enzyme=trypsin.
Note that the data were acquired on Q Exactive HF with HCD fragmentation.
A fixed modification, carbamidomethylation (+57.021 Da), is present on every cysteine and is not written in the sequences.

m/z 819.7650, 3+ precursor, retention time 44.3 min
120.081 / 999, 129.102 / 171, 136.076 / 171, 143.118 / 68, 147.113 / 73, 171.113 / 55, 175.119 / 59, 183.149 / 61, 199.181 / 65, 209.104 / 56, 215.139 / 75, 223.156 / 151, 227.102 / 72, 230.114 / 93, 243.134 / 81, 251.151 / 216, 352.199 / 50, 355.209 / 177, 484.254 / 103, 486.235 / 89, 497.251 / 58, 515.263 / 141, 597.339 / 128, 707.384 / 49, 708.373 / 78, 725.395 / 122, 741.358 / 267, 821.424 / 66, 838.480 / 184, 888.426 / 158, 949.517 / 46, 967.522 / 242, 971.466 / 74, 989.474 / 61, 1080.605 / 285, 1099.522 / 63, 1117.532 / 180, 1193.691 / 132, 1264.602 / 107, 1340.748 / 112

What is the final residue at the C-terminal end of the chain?
Lysine, i.e. K.

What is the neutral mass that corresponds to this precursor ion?
2456.273 Da = 3 × (m/z − 1.00728).

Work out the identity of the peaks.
[(147.113, "y1"), (355.209, "y3"), (484.254, "y4"), (597.339, "y5"), (725.395, "y6"), (838.480, "y7"), (967.522, "y8"), (1080.605, "y9"), (1193.691, "y10"), (1340.748, "y11"), (251.151, "b2"), (352.199, "b3"), (515.263, "b4"), (741.358, "b6"), (888.426, "b7"), (989.474, "b8"), (1117.532, "b9"), (1264.602, "b10"), (129.102, "y1-H2O"), (707.384, "y6-H2O"), (708.373, "y6-NH3"), (949.517, "y8-H2O"), (497.251, "b4-H2O"), (971.466, "b8-H2O"), (486.235, "b8-H2O++"), (1099.522, "b9-H2O"), (223.156, "a2"), (209.104, "HA internal"), (215.139, "LT internal"), (227.102, "PE internal"), (230.114, "TQ internal"), (243.134, "LE internal"), (120.081, "imm F"), (136.076, "imm Y")]

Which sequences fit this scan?
HLTYPEFTQFLLEIQLEHAK (very strong, 99%)

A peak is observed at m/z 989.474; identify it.
The ion observed at m/z 989.474 is b8. It represents the first 8 residues (HLTYPEFT), charge 1+.

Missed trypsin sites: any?
It has none.

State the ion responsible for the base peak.
The ion imm F accounts for m/z 120.081: the immonium ion of phenylalanine.